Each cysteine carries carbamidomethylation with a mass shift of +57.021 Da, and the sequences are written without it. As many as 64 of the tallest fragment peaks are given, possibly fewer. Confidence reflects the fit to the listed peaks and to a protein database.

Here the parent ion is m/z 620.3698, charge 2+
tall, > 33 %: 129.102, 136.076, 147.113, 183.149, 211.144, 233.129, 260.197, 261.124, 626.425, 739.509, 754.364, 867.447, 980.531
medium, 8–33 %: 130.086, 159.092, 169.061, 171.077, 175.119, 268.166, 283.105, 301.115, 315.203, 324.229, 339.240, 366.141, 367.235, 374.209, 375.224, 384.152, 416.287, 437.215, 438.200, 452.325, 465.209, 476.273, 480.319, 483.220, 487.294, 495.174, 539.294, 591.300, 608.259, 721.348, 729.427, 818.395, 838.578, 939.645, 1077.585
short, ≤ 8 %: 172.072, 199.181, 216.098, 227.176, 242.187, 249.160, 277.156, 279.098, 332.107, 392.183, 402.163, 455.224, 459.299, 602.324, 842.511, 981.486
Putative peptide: EGNTVLPLGVLK
Chance of being right: 99%
Share of listed intensity explained: 34%
Bond coverage: 7 of 11
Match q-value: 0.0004
Protein's organism: Bombyx mori
Observed mass: 1238.725 Da
Stretches of unproven order: E1-N3, P7-L8, G9-V10
Interpreted peaks:
mz,ion
147.113,y1
260.197,y2
416.287,y4
626.425,y6
739.509,y7
838.578,y8
301.115,b3
402.163,b4
129.102,y1-18
130.086,y1-17
242.187,y2-18
169.061,b2-18
283.105,b3-18
384.152,b4-18
483.220,b5-18
268.166,int. PLG
324.229,int. LPL
367.235,int. PLGV
480.319,int. PLGVL

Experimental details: The sample was sourced from Bombyx mori. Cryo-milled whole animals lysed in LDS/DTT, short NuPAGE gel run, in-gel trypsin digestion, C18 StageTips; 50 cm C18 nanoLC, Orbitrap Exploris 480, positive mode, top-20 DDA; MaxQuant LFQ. Recorded for this sample: material: whole animal; time: egg, freshly laid (white); stage: egg. For digestion, trypsin was used. For these measurements the instrument was Orbitrap Exploris 480 and fragmentation was done by HCD.